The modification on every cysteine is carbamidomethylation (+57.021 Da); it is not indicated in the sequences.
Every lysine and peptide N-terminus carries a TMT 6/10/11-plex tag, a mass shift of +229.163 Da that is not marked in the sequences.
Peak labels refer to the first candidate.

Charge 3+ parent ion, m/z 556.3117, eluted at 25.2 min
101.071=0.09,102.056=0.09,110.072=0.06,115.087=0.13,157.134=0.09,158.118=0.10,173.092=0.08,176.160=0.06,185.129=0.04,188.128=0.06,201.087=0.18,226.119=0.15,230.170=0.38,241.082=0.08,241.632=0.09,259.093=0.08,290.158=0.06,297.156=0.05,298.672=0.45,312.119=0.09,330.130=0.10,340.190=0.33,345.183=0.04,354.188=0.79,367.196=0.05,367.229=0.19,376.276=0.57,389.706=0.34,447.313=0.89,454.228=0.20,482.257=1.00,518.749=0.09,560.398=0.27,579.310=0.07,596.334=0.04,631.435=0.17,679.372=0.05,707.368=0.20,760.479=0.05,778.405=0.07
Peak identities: 376.276 (y1 +K), 447.313 (y2 +A), 560.398 (y3 +L), 631.435 (y4 +A), 760.479 (y5 +E), 367.229 (b1 +H), 482.257 (b2 +D), 241.632 (b2++), 579.310 (b3 +P), 290.158 (b3++), 707.368 (b4 +Q), 354.188 (b4++), 778.405 (b5 +A), 389.706 (b5++), 454.228 (b6++ +E), 518.749 (b7++ +E), 345.183 (b4-H2O++), 679.372 (a4), 157.134 (internal-AL-CO), 173.092 (internal-AE-CO), 185.129 (internal-AL), 201.087 (internal-AE), 226.119 (internal-PQ), 241.082 (internal-EE-H2O), 259.093 (internal-EE), 297.156 (internal-PQA), 312.119 (internal-AEE-H2O), 330.130 (internal-AEE), 101.071 (Imm-Q), 102.056 (Imm-E), 110.072 (Imm-H), 230.170 (whole tag)
Suggested sequence: HDPQAEEALAK
Confidence in the match: confident, 99%
Modified residues: only the fixed ones
Monoisotopic mass: 1665.9092 Da
Mass error: +2.5 ppm
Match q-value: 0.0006
Residues whose order the peaks leave open: none

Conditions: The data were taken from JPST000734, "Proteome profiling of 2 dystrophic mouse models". Organism: Mus musculus. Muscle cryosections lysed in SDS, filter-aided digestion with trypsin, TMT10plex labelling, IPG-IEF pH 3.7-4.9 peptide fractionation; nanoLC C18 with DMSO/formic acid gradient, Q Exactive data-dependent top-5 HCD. Experimental condition: strain: C57BL/6 background; material: tibialis anterior muscle; health: mixed: healthy and Duchenne muscular dystrophy models; time: 80 weeks of age; multiplexed genotypes: wild type, mdx, mdx52 (3 mice each); fraction: IEF fraction 57. Proteins were subjected to digestion with trypsin. The measurements used Q Exactive as the mass spectrometer and HCD for fragmentation.